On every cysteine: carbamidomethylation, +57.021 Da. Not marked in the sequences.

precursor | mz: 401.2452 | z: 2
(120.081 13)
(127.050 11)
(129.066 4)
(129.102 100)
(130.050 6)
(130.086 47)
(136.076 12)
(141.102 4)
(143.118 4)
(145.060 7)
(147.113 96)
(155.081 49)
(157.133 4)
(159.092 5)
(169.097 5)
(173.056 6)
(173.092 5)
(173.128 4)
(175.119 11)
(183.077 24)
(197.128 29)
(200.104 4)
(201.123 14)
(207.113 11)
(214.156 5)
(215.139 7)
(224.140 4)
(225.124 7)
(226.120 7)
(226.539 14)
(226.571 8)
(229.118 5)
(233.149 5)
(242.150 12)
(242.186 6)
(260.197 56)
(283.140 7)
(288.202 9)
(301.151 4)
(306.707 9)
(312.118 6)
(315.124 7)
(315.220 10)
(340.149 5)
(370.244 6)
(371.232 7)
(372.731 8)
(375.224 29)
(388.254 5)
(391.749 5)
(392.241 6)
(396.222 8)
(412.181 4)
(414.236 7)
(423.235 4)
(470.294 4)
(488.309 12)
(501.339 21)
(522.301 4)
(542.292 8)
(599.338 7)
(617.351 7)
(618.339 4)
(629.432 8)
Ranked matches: {"GDKIQIK": 0.99}
Elemental formula: C35H64N10O11; Monoisotopic mass: 800.4756 Da; Bonds covered: 6 of 6; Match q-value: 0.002; Protein's organism: Fervidobacterium changbaicum; Measured neutral mass: 800.476 Da; Peptide ends: one end was not made by the enzyme
Explained peaks:
147.113 y1
260.197 y2
388.254 y3
501.339 y4
629.432 y5
315.220 y5^2
372.731 y6^2
173.056 b2
301.151 b3
414.236 b4
542.292 b5
129.102 y1-H2O
130.086 y1-NH3
242.186 y2-H2O
370.244 y3-H2O
371.232 y3-NH3
306.707 y5-NH3^2
283.140 b3-H2O
396.222 b4-H2O
145.060 a2
392.241 precursor-H2O^2

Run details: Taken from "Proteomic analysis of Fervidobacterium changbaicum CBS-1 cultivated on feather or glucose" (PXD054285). Sample: Fervidobacterium changbaicum. Recorded for this sample: strain: CBS-1; genome: CP026721. The digest was prepared with trypsin. The mass spectrometer was Orbitrap Exploris 480.